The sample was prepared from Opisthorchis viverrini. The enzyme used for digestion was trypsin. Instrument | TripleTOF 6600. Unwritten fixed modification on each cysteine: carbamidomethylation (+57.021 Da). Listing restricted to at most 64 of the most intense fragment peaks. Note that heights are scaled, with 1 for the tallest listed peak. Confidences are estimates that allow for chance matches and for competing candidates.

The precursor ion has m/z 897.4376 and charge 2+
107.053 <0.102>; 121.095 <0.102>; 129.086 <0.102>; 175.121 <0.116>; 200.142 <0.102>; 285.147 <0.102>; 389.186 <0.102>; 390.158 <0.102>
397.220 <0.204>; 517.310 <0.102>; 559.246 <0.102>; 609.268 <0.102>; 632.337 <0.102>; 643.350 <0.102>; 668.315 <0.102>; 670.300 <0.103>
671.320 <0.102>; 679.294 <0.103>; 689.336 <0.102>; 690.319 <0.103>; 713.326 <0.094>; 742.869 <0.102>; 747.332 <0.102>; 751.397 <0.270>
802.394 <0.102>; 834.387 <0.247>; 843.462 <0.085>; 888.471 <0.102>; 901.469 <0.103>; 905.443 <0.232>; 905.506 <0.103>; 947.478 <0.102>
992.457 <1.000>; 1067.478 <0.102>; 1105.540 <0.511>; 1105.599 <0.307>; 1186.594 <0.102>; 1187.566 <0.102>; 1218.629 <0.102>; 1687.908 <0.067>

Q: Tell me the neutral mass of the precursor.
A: Taking the proton mass 1.00728 off the m/z and then multiplying by 2 gives 1792.861 Da.

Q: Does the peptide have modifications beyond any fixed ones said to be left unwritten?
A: No, none.

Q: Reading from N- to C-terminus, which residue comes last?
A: R (arginine).

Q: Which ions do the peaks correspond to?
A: 175.121 -> y1 +R; 517.310 -> y4 +QTI; 632.337 -> y5 +D; 834.387 -> y7 +SD; 905.443 -> y8 +A; 992.457 -> y9 +S; 1105.540 -> y10 +L; 1218.629 -> y11 +I; 751.397 -> y13^2+ +PW; 390.158 -> b3 +EYP; 689.336 -> b5 +WI; 802.394 -> b6 +L; 742.869 -> y13-NH3^2+; 671.320 -> b5-H2O; 397.220 -> internal PWI

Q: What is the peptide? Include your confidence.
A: EYPWILSASDDQTIR
Probability: 99%
Other candidates: none in contention

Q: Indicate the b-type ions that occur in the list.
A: b3, b5 and b6.

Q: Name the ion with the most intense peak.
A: What appears at m/z 992.457 is y9, namely the last 9 residues (SASDDQTIR), charge 1+.